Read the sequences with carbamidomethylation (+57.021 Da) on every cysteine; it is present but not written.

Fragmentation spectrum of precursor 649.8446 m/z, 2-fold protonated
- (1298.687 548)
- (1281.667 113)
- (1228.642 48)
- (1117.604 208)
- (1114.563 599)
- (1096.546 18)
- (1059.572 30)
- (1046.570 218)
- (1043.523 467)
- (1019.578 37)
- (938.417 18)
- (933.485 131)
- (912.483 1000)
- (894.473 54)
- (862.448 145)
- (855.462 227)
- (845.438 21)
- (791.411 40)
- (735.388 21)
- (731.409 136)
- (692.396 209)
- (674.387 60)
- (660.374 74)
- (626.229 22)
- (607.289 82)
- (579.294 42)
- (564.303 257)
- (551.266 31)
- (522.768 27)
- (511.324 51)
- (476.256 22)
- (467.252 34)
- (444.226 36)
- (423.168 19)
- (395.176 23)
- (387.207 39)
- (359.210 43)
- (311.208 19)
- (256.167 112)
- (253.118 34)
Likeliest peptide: ALAMGYKPK[hydroxyisobutyryl]AY [90%]
Elemental formula: C61H95N13O16S
Monoisotopic mass: 1297.6740 Da
Error: +0.5 ppm
Intensity explained: 80%
Bonds covered: 9 of 10
Protein: Trifunctional enzyme subunit beta, mitochondrial (Hadhb, Q99JY0)
Protein positions: 327-337
Observed mass: 1297.675 Da
Order not shown by the fragments: A1-L2
Peak assignments: y2 = 253.118, y3 = 467.252, y4 = 564.303, y5 = 692.396, y6 = 855.462, y7 = 912.483, y8 = 1043.523, y9 = 1114.563, b3 = 256.167, b4 = 387.207, b5 = 444.226, b6 = 607.289, b7 = 735.388, b9 = 1046.570, b10 = 1117.604, a4 = 359.210, a6 = 579.294, p = 1298.687, int. AMGY = 423.168, int. KPK[hydroxyisobutyryl]A = 511.324

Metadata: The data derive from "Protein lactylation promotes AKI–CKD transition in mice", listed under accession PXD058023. The specimen is from Mus musculus. Experimental condition: material: kidney. Enzymatic digestion was performed using trypsin. MS instrument: timsTOF Pro. Note that fragments of known charge are reported as if singly charged.